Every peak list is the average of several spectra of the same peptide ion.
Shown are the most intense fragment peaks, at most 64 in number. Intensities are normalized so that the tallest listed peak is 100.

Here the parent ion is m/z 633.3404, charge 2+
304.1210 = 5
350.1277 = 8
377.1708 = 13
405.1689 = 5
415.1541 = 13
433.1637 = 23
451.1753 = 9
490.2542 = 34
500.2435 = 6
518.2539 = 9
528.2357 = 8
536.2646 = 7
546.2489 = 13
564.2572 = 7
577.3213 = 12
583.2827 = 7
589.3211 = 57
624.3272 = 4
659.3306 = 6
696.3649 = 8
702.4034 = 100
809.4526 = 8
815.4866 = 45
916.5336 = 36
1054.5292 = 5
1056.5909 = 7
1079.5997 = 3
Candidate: EGYTILVLSDR
Reliability: 0.99
Modifications: none
Chemical formula: C56H92N14O19
Monoisotopic mass: 1264.6663 Da
Cleavages seen: 7 of 10
Order not fixed by the main ion series: E1-G2, S9-R11
Peak labels: 350.1277 is b3, 377.1708 is y3, 433.1637 is b4-H2O, 451.1753 is b4, 490.2542 is y4, 536.2646 is a5, 546.2489 is b5-H2O, 564.2572 is b5, 589.3211 is y5, 624.3272 is precursor-H2O^2, 659.3306 is b6-H2O, 702.4034 is y6, 815.4866 is y7, 916.5336 is y8, 1079.5997 is y9

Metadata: The sample comes from Zea mays. MS2 fragmentation method: CID.